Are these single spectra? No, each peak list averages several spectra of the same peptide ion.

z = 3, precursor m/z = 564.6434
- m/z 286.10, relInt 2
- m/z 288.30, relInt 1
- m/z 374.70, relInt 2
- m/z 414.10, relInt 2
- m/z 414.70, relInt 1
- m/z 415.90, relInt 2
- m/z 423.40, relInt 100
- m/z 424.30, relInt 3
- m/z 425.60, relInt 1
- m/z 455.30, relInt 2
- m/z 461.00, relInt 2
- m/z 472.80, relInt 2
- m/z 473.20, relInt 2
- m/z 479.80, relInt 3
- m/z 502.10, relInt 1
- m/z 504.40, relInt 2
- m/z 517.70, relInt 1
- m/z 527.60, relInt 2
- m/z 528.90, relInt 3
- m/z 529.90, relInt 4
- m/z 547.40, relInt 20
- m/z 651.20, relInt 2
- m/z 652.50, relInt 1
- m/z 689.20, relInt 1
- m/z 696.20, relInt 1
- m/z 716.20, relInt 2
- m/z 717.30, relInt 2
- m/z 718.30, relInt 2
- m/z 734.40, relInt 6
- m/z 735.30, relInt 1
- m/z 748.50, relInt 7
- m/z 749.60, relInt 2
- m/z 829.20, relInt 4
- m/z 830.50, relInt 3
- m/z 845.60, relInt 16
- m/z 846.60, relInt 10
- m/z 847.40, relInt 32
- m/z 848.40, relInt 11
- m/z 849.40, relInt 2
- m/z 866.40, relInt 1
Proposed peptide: QPVFVYIPPFSELR (strong)
PTMs: none
Share of listed intensity explained: 73%
Protein: Acetyl-CoA carboxylase (cut6, P78820)
Residues: 2023-2036
Organism: Schizosaccharomyces pombe
Order not fixed by the main ion series: Q1-Y6, P9-F10, S11-R14
Ion assignments: 423.40 (y7^2), 847.40 (b7), 845.60 (y7), 848.40 (b7+i), 846.60 (y7+i), 748.50 (y6), 734.40 (b6), 479.80 (y8^2), 830.50 (b7-17), 472.80 (b8^2), 749.60 (y6+i), 504.40 (y4), 735.30 (b6+i)

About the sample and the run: The sample was sourced from Schizosaccharomyces pombe. Dissociation method: CID. Fragment m/z values are accurate only to about 0.5.